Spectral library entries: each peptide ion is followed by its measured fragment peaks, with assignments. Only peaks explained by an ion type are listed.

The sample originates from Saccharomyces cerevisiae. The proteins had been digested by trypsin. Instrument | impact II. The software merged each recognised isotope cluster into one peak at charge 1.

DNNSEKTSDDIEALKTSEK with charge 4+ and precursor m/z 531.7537
212.067 27 b2-H2O
230.077 24 b2
258.143 14 y2-H2O
296.664 18 y5++
327.095 17 b3-NH3
363.184 31 y3
388.733 20 y7++
444.245 45 y8-H2O++
446.223 41 y4-H2O
464.237 37 y4
565.292 10 y15+++
592.339 65 y5
632.315 21 y17+++
705.418 55 y6
776.453 80 y7
905.495 100 y8
973.393 14 b9-H2O
1018.584 47 y9
1133.600 65 y10
1248.638 83 y11
1335.673 76 y12
1436.713 79 y13
1564.815 50 y14
1676.852 52 y15-NH3
1780.881 85 y16
Conf.: very strong